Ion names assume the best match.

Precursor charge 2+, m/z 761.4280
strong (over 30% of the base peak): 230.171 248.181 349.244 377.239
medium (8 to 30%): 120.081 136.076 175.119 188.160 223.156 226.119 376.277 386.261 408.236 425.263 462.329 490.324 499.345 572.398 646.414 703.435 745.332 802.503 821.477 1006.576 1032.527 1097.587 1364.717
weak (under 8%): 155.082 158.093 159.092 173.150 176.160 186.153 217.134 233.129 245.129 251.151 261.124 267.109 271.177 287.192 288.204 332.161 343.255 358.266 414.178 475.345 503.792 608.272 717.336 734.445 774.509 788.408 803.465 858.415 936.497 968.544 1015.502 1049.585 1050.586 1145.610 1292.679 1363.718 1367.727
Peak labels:
y1 +R: 175.119
y2 +I: 288.204
y3 +H: 425.263
y6 +SFE: 788.408
y8 +PF: 1032.527
y9 +L: 1145.610
b1 +[TMT6plex]-F: 377.239
b2 +L: 490.324
b4 +PF: 734.445
b5 +S: 821.477
b6 +F: 968.544
b7 +E: 1097.587
y1-NH3: 158.093
y2-NH3: 271.177
y3-NH3: 408.236
y8-NH3: 1015.502
b5-H2O: 803.465
a1: 349.244
a2: 462.329
PFS internal: 332.161
FEH internal: 414.178
PFSFE internal: 608.272
PFSFEH internal: 745.332
immonium F: 120.081
tag ion: 230.171
Rank 1: [TMT6plex]-FLPFSFEHIR
P(correct): 99%
Other contenders: -
Calculated mass: 1520.8343 Da | Mass error: +4.7 ppm | Matched intensity: 54% | Cleavages seen: 8 of 9 | Protein: V-type proton ATPase 116 kDa subunit a 1 (Atp6v0a1, Q9Z1G4) | Protein's organism: Mus musculus | Measured neutral mass: 1520.841 Da | Order not shown by the fragments: P3-F4

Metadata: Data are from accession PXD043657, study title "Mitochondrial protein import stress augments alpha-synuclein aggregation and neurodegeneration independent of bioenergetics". Organism(s): Mus musculus. Recorded for this sample: material: spinal cord, Triton X-100 insoluble fraction; extract: 0.5% Triton X-100 insoluble fraction. Digestion protease: trypsin. Measured on Orbitrap Fusion Lumos.